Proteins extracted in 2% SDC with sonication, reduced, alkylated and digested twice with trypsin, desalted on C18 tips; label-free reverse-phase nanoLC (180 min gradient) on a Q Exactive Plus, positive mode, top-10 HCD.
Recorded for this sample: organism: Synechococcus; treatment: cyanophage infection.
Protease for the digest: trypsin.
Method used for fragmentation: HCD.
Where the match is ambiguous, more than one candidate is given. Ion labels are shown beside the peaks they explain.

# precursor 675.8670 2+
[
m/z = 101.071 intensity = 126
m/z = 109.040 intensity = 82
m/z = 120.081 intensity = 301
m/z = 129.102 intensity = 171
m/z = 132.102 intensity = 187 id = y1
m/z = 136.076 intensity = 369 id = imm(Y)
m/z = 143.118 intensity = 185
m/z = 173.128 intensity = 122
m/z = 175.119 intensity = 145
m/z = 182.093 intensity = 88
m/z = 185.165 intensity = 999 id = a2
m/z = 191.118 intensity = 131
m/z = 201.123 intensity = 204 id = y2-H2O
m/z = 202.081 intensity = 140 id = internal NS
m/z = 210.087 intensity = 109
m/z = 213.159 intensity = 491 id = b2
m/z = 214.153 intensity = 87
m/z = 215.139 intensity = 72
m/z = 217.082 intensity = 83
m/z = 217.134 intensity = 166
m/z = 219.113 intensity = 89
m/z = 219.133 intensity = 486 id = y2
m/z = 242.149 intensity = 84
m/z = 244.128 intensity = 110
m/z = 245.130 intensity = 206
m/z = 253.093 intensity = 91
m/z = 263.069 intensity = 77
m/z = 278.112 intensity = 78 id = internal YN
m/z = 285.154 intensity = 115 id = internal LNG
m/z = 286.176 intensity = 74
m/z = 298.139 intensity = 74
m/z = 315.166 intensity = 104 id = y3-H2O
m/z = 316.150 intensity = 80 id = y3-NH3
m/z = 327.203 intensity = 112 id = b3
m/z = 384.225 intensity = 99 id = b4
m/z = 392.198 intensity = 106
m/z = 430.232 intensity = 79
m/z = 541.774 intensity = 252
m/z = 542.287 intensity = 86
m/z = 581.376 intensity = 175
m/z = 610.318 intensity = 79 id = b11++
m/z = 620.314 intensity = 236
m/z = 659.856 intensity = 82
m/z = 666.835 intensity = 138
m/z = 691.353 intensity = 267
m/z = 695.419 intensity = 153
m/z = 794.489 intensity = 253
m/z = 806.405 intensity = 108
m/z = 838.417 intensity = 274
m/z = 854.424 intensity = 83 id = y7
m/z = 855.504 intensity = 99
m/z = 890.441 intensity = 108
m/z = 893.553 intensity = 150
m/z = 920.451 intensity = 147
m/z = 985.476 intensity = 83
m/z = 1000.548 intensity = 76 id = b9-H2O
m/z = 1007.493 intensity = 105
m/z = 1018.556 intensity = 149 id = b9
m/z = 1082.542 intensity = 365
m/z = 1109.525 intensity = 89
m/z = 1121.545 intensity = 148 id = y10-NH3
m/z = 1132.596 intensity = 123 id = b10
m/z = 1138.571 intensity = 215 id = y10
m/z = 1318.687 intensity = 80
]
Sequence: VLNGLKETYNSL (confidence 0.99)
Formula: C60H99N15O20; Bonds covered: 7 of 11; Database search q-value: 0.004; Specificity: one end was not made by the enzyme